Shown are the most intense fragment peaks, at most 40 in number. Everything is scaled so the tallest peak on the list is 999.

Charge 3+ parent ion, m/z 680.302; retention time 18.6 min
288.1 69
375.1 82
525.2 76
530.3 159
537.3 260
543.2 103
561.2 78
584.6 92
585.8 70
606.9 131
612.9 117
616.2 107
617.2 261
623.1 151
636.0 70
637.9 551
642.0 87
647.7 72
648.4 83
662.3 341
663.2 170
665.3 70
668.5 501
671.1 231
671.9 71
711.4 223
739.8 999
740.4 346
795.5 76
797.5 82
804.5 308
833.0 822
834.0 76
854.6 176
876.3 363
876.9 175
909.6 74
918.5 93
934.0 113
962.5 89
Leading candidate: N(+0.98)GDSGEGFSQGSHLQPHQR (near certain)
PTMs: deamidation on N1; Elemental formula: C83H123N29O32; Calculated mass: 2037.8889 Da; Precursor neutral mass: 2037.884 Da; Residues the ladder does not order: S9-Q10, G11-L14, P16-R19
Peak assignments: 288.1 [b3+], 375.1 [b4+], 530.3 [y9++], 537.3 [y4+], 543.2 [b6-H2O+], 561.2 [b6+], 637.9 [y11++], 642.0 [y18+++], 665.3 [y5+], 711.4 [y12++], 739.8 [y13++], 795.5 [y14-H2O++], 804.5 [y14++], 833.0 [y15++], 876.3 [y16++], 934.0 [y17++], 962.5 [y18++]

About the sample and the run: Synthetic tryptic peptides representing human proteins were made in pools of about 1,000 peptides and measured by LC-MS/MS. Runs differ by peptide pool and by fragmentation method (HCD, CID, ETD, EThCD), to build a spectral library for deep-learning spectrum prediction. Sample details: run type: standard; material: synthetic tryptic peptide pool. Fragmentation by CID; spectra measured on Orbitrap Fusion ETD. The fragment scans are low resolution (about ±0.5 m/z). Source: synthetic peptides.